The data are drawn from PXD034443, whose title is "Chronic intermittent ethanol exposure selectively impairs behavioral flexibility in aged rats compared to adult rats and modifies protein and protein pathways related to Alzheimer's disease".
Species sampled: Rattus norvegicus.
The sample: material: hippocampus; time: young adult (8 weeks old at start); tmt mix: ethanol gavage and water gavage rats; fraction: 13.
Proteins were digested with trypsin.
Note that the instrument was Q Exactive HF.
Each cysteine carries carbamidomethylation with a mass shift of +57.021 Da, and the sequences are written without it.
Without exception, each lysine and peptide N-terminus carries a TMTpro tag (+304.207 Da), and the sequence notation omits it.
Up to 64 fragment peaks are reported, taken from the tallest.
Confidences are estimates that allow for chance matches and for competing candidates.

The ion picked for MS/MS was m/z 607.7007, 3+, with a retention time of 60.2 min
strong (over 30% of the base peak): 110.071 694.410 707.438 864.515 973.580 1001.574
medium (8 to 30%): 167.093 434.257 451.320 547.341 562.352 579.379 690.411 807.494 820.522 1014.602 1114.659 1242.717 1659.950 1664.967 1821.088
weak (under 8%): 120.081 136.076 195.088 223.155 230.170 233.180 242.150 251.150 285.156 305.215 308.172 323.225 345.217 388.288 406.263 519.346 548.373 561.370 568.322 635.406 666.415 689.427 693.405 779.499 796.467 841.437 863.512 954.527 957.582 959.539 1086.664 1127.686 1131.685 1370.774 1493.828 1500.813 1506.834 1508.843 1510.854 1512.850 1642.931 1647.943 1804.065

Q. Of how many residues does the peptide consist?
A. Peptide length = 10 residues.

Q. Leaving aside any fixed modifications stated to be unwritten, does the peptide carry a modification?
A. No, there is none to report.

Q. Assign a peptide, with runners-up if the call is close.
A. ELFLGHIQQK - firm

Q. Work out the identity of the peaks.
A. 451.320 y1, 579.379 y2, 707.438 y3, 820.522 y4, 957.582 y5, 1014.602 y6, 1127.686 y7, 434.257 b1, 547.341 b2, 694.410 b3, 807.494 b4, 864.515 b5, 1001.574 b6, 1114.659 b7, 1242.717 b8, 1370.774 b9, 561.370 y2-H2O, 562.352 y2-NH3, 689.427 y3-H2O, 690.411 y3-NH3, 406.263 a1, 519.346 a2, 666.415 a3, 779.499 a4, 973.580 a6, 1086.664 a7, 1821.088 prec, 167.093 int. GH-CO, 195.088 int. GH, 223.155 int. HI-CO, 242.150 int. IQ, 251.150 int. HI, 308.172 int. LGH, 110.071 imm H, 120.081 imm F, 305.215 cleaved tag

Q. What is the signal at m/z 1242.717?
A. Ion b8 is the peak at m/z 1242.717: the first 8 residues (ELFLGHIQ), charge 1+.

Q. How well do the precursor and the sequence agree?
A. -0.2 ppm, based on a calculated m/z of 607.7008.

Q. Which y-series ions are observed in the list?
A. y1, y2, y3, y4, y5, y6 and y7.